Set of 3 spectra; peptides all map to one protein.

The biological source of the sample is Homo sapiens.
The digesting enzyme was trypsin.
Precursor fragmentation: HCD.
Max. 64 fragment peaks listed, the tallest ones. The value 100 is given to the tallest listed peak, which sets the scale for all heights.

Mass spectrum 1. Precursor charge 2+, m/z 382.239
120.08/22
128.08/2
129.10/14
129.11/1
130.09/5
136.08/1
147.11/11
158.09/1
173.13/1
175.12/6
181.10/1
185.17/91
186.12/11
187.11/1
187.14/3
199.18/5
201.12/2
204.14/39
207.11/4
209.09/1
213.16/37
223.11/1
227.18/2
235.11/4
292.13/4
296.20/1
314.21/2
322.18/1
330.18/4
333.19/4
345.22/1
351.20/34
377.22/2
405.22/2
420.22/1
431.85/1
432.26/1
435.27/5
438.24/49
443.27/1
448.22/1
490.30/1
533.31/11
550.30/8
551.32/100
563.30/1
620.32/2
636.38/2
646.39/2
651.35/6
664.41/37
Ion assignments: 147.11: y1; 204.14: y2; 351.20: y3; 438.24: y4; 551.32: y5; 664.41: y6; 213.16: b2; 129.10: y1-18; 130.09: y1-17; 186.12: y2-18; 187.11: y2-17; 333.19: y3-18; 420.22: y4-18; 533.31: y5-18; 646.39: y6-18; 185.17: a2; 173.13: internal-LS-28; 199.18: internal-LL-28; 201.12: internal-LS; 207.11: internal-SF-28; 227.18: internal-LL; 235.11: internal-SF; 292.13: internal-SFG; 296.20: internal-LLS-18; 314.21: internal-LLS; 405.22: internal-LSFG; 120.08: F immonium
Assignment: VLLSFGK
Match probability: 99%
Next best: none found

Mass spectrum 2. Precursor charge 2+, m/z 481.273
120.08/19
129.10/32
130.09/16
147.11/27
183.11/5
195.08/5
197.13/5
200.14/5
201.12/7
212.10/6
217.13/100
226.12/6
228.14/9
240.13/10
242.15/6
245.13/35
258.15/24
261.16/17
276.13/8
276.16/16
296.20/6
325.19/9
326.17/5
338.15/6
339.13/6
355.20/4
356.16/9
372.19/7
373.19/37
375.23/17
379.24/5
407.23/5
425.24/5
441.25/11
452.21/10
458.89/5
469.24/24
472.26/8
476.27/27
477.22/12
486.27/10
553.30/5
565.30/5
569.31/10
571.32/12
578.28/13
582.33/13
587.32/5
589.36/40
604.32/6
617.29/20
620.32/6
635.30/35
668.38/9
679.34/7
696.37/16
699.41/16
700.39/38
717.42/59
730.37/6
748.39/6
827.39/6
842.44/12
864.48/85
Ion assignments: 147.11: y1; 375.23: y3; 476.27: y4; 589.36: y5; 717.42: y6; 864.48: y7; 245.13: b2; 373.19: b3; 486.27: b4; 587.32: b5; 129.10: y1-18; 130.09: y1-17; 258.15: y2-18; 699.41: y6-18; 700.39: y6-17; 569.31: b5-18; 668.38: b6-18; 217.13: a2; 183.11: internal-TV-18; 201.12: internal-TV; 242.15: internal-QL; 276.13: internal-FQ; 120.08: F immonium
Assignment: PFQLTVEK
Match probability: 99%
Next best: none found
Probable second peptide in the scan: NPSGIINLGTSENK [z=3] - 212.10: b2; 261.16: y2; 356.16: b4; 469.24: b5; 578.28: y5; 582.33: b6; 635.30: y6; 696.37: b7; 748.39: y7

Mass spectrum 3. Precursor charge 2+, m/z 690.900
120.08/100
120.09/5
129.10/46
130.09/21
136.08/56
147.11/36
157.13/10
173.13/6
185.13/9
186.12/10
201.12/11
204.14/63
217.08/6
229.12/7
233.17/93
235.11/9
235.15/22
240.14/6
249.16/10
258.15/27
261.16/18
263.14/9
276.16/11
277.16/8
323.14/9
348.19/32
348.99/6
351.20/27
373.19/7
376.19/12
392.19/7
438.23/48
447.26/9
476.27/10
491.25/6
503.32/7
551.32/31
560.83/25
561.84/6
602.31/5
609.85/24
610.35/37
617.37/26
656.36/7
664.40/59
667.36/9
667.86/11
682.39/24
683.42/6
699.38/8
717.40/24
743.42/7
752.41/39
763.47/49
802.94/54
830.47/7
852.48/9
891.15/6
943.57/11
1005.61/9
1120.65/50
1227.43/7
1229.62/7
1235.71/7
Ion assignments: 147.11: y1; 204.14: y2; 351.20: y3; 438.23: y4; 551.32: y5; 664.40: y6; 763.47: y7; 1005.61: y9; 503.32: y9^2+; 1120.65: y10; 560.83: y10^2+; 617.37: y11^2+; 261.16: b2; 376.19: b3; 717.40: b6; 830.47: b7; 943.57: b8; 129.10: y1-18; 130.09: y1-17; 186.12: y2-18; 699.38: b6-18; 233.17: a2; 348.19: a3; 682.39: prec-17^2+; 173.13: internal-LS-28; 201.12: internal-LS; 229.12: internal-LD; 235.11: internal-SF; 120.08: F immonium
Assignment: FLDNKVLLSFGK
Match probability: 99%
Next best: none found

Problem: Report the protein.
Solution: 1-aminocyclopropane-1-carboxylate synthase-like protein 1 (ACCS, Q96QU6).

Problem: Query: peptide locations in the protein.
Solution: PFQLTVEK (226-233), FLDNKVLLSFGK (435-446), VLLSFGK (440-446).

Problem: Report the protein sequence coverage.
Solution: 4% of the protein: 20 of 501 residues.